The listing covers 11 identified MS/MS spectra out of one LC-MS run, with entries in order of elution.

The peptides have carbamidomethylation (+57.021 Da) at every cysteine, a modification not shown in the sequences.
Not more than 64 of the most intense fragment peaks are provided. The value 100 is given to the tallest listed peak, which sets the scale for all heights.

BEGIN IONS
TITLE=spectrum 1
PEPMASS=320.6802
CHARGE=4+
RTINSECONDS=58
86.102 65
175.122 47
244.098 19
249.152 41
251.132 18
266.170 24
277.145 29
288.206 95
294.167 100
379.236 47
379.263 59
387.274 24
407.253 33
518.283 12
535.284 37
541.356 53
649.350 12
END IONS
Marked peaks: b2 294.167; y2 288.206; a3 379.263; y1 175.122; b3 407.253; b2-NH3 277.145; a2 266.170; y3 387.274; b4-NH3 518.283; b5 649.350
Leading candidate: RHIQNEDVLR
Conf.: 0.99
PTMs: none
Explained intensity: 61%
Source protein: Pyridoxine 5'-phosphate synthase (pdxJ, Q9ZJ29)
Organism: Helicobacter pylori
Stretches of unproven order: R1-H2, Q4-N5, E6-D7

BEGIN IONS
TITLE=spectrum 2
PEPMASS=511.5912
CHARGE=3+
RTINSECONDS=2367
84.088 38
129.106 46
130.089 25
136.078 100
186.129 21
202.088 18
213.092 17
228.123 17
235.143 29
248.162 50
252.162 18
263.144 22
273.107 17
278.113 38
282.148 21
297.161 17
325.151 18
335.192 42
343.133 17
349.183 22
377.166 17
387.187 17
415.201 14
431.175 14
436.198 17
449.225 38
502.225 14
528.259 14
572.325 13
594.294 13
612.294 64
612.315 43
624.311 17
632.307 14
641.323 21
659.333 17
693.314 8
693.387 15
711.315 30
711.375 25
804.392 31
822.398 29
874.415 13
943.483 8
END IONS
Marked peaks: immonium Y 136.078; y5 612.294; y2 248.162; y3 335.192; b8-H2O 804.392; b8 822.398; y6 711.375; b7-H2O 641.323; int. LESG 387.187; b7 659.333; y5-H2O 594.294; y7 874.415
Leading candidate: GKLESGSYVYNSTK
Conf.: 0.90
PTMs: none
Explained intensity: 39%
Source protein: Elongation factor G (fusA, P56002)
Organism: Helicobacter pylori
Stretches of unproven order: G1-S7, Y10-N11, T13-K14

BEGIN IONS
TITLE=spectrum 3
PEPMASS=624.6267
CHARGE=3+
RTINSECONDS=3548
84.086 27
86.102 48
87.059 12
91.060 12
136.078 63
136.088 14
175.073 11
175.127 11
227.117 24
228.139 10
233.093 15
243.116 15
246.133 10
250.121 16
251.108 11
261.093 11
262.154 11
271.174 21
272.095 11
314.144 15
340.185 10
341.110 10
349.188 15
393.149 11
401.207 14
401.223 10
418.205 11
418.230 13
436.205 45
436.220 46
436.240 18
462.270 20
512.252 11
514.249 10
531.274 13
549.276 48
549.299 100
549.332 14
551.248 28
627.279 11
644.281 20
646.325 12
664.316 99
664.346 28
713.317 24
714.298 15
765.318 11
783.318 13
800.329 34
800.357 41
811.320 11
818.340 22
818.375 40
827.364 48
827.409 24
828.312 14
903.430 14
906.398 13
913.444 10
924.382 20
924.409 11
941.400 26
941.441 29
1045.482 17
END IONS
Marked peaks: y5 549.299; y6 664.316; immonium Y 136.078; b8-H2O 800.357; b8 818.375; y8 941.441; b7-H2O 713.317; y2-NH3 271.174; y4 462.270; b10 1045.482; b6-NH3(2+) 314.144; b7-NH3 714.298; b4 401.207; y6-H2O 646.325; b5-NH3 512.252; y8-NH3 924.409; b6-NH3 627.279; int. SSSR 418.205; b9-H2O 913.444; b10-H2O(2+) 514.249
Leading candidate: KGTNQDSSINYDSSSRL
Conf.: 0.90
PTMs: none
Explained intensity: 40%
Stretches of unproven order: K1-N4, Q5-S8, S14-L17

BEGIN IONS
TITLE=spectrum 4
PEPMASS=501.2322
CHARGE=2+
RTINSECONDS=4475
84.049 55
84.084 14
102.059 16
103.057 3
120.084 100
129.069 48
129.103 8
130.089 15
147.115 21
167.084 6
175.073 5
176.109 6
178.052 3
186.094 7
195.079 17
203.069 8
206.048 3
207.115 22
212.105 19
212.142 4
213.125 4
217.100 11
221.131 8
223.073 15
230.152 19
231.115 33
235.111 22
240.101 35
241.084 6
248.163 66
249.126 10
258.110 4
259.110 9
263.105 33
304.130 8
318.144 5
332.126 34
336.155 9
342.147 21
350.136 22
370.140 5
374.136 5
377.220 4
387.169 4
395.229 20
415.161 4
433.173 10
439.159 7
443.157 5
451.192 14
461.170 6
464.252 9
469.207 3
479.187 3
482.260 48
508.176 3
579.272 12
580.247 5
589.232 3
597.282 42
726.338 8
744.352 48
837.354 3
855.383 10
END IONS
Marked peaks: y2 248.163; y6 744.352; y4 482.260; y5 597.282; b2-H2O 240.101; int. FDS-H2O 332.126; int. FDS 350.136; y1 147.115; y3 395.229; y2-H2O 230.152; y5-H2O 579.272; y7-NH3 855.383; y4-H2O 464.252; int. SFT 336.155; y6-H2O 726.338; y1-H2O 129.103; b2-NH3 241.084; int. SFT-H2O 318.144; y3-H2O 377.220; b2 258.110; b3-H2O 387.169; b5-H2O 589.232; b7-H2O 837.354
Leading candidate: EQFDSFTK
Conf.: 0.99
PTMs: none
Explained intensity: 42%
Stretches of unproven order: E1-Q2

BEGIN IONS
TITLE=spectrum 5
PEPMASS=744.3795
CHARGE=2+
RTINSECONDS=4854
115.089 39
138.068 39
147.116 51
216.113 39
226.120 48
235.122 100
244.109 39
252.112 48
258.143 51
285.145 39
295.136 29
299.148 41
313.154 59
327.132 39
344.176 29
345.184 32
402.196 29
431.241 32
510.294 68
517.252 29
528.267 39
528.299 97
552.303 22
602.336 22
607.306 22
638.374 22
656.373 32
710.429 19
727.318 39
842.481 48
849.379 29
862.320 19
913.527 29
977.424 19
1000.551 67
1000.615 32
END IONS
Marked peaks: y4 528.299; y9 1000.551; y7 842.481; y3 431.241; y8 913.527
Leading candidate: FDPQSAVSKPHFK
Conf.: 0.90
PTMs: none
Explained intensity: 19%
Source protein: Fumarate reductase iron-sulfur subunit (frdB, O06914)
Organism: Helicobacter pylori
Stretches of unproven order: F1-Q4, V7-K9, H11-K13

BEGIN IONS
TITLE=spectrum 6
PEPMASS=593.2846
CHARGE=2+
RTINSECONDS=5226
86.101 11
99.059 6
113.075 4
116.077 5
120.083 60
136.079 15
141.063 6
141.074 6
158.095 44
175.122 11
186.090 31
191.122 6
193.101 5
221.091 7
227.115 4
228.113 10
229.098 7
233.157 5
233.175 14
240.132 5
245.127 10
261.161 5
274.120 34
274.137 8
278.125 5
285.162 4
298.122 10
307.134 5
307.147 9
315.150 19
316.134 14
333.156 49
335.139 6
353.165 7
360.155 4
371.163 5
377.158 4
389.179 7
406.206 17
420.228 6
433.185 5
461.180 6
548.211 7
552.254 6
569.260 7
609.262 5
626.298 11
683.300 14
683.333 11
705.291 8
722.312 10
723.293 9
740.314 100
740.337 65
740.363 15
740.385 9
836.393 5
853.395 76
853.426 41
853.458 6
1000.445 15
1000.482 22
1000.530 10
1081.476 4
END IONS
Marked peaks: y8 740.337; immonium F 120.083; b3 333.156; a2 158.095; y9 853.426; b2 186.090; y10 1000.482; b3-H2O 315.150; y4 406.206; immonium Y 136.079; y7 683.300; b3-NH3 316.134; y6 626.298; y1 175.122; y2-NH3 245.127; y8-H2O 722.312; y8-NH3 723.293; y5 569.260; int. GY 221.091; y4-NH3 389.179; int. GGGY 335.139; y5-NH3 552.254; y9-NH3 836.393; int. FL 261.161; y6-NH3 609.262
Leading candidate: NAFLGGGYGSSR
Conf.: 0.99
PTMs: none
Explained intensity: 51%
Source protein: ATP-dependent zinc metalloprotease FtsH (ftsH, P71408)
Organism: Helicobacter pylori
Stretches of unproven order: N1-A2, G9-S11

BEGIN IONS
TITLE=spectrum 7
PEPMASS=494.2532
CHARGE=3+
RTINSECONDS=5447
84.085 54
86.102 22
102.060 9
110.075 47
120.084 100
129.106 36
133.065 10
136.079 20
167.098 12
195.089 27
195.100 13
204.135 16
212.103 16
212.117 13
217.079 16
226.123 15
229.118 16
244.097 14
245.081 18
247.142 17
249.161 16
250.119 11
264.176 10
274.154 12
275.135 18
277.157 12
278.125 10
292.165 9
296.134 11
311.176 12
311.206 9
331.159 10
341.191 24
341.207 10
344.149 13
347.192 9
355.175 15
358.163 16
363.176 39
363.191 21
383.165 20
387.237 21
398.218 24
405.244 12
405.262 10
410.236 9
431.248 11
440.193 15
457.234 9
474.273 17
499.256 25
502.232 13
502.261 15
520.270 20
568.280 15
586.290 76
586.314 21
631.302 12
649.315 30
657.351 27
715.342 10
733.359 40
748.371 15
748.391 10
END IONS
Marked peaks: y6 586.290; y7 733.359; b5 649.315; y5 499.256; y3 341.191; y4 398.218; b3-H2O 387.237; int. STGH 383.165; b4 520.270; immonium Y 136.079; b2-NH3 275.135; y2 204.135; y6-H2O 568.280; b4-H2O 502.261; b3 405.244; b5-H2O 631.302; b2-H2O 274.154; int. TGH 296.134; a2 264.176; y7-H2O 715.342; int. TGH-H2O 278.125; b6 748.391; b2 292.165
Leading candidate: KYIDEVFSTGHGK
Conf.: 0.95
PTMs: none
Explained intensity: 37%
Source protein: NADPH quinone reductase MdaB (DD776_03470, A0A496JCI7)
Organism: Helicobacter pylori
Stretches of unproven order: K1-Y2, G12-K13

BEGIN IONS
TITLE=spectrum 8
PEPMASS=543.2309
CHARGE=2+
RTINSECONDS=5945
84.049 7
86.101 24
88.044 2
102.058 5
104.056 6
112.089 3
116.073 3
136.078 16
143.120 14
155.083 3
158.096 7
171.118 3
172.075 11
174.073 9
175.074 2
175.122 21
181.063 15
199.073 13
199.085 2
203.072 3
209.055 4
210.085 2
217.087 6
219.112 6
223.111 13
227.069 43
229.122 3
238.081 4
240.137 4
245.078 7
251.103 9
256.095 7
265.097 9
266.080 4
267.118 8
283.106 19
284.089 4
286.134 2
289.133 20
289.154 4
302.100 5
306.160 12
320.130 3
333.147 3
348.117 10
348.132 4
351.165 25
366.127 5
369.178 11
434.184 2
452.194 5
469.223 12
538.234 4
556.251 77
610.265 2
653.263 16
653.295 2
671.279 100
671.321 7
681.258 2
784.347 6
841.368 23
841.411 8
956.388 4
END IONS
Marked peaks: y5 671.279; y4 556.251; b2-H2O 227.069; y1 175.122; y2-NH3 289.133; immonium Y 136.078; y5-H2O 653.263; y2 306.160; y3 469.223; int. SY 251.103; b2 245.078; y3-NH3 452.194; b3 302.100; b3-H2O 284.089; y4-H2O 538.234
Leading candidate: EDGIDSYMR
Conf.: 0.99
PTMs: none
Explained intensity: 50%
Stretches of unproven order: E1-D2

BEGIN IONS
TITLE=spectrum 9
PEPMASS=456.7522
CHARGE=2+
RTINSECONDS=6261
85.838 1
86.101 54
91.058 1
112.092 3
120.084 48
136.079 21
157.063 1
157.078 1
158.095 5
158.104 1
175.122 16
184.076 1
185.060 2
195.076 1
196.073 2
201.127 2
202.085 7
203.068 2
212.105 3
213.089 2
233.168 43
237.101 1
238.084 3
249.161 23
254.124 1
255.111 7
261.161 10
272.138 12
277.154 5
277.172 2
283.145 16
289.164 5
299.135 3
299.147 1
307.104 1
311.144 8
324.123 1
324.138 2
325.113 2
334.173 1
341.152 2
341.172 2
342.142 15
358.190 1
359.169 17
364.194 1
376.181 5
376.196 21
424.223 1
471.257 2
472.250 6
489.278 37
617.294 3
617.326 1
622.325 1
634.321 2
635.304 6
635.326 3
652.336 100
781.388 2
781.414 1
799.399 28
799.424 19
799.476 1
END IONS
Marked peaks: y5 652.336; a2 233.168; y4 489.278; y6 799.399; int. YI-CO 249.161; y3 376.196; y3-NH3 359.169; y1 175.122; y2-NH3 272.138; b2 261.161; y5-NH3 635.304; y4-NH3 472.250; int. YI 277.154; y2 289.164; y1-NH3 158.095; y5-H2O 634.321; y6-H2O 781.388; y3-H2O 358.190; b3 424.223
Leading candidate: IFYISNR
Conf.: 0.99
PTMs: none
Explained intensity: 57%
Stretches of unproven order: none

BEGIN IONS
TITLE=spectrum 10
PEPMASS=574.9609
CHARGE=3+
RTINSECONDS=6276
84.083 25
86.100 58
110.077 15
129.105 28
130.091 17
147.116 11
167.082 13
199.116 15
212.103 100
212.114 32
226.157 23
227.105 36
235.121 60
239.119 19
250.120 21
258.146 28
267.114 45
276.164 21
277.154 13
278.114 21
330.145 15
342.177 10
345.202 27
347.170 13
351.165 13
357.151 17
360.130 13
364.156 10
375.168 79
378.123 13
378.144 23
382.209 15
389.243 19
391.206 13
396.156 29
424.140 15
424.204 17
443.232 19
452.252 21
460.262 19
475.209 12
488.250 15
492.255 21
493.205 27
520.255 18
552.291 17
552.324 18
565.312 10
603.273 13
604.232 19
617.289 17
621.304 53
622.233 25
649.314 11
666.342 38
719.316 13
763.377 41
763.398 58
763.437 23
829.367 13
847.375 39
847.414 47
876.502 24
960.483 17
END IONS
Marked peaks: int. PNY 375.168; y6 763.398; b5 621.304; b7 847.414; y5 666.342; int. HEE 396.156; y1-H2O 129.105; y2-H2O 258.146; b3-H2O 345.202; int. PHEE 493.205; y7 876.502; b2 226.157; int. HEE-H2O 378.144; b4 492.255; y3 389.243; b8 960.483; b7(2+) 424.204; int. IPNY 488.250; y6(2+) 382.209; b6-NH3(2+) 351.165; y1 147.116; y5-NH3 649.314
Leading candidate: KPHEEPEIPNYLEK
Conf.: 0.99
PTMs: none
Explained intensity: 39%
Source protein: Methionine aminopeptidase (map, P56102)
Organism: Helicobacter pylori
Stretches of unproven order: K1-P2, H3-E4, P6-E7, N10-Y11, L12-E13

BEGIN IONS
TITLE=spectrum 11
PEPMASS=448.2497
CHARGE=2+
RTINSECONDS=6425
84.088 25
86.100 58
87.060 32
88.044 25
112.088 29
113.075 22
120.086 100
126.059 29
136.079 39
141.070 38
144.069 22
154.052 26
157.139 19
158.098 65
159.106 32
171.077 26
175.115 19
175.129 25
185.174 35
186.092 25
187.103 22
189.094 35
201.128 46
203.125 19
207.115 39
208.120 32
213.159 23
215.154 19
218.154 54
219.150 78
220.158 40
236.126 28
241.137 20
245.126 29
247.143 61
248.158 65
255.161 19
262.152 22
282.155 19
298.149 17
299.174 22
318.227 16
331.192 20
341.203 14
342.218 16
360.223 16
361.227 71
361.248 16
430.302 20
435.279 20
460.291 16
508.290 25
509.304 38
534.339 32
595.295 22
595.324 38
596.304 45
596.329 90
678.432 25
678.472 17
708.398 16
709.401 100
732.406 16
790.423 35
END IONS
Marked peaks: y2 248.158; y5 596.304; b2 213.159
Leading candidate: VISSFNTK
Conf.: 0.85
Alternatives: none of these, probability 0.15
PTMs: none
Explained intensity: 6%
Source protein: Uncharacterized protein (F7209_06360, A0ABD6HWA1)
Organism: Helicobacter pylori
Stretches of unproven order: V1-I2, S4-N6, T7-K8

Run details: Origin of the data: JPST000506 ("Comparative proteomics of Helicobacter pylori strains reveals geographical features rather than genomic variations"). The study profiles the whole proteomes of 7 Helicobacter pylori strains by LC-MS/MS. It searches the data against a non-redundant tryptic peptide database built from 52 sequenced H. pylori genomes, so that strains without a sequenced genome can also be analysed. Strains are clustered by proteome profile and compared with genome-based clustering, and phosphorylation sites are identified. Recorded for this sample: organism: Helicobacter pylori. Digestion protease: trypsin.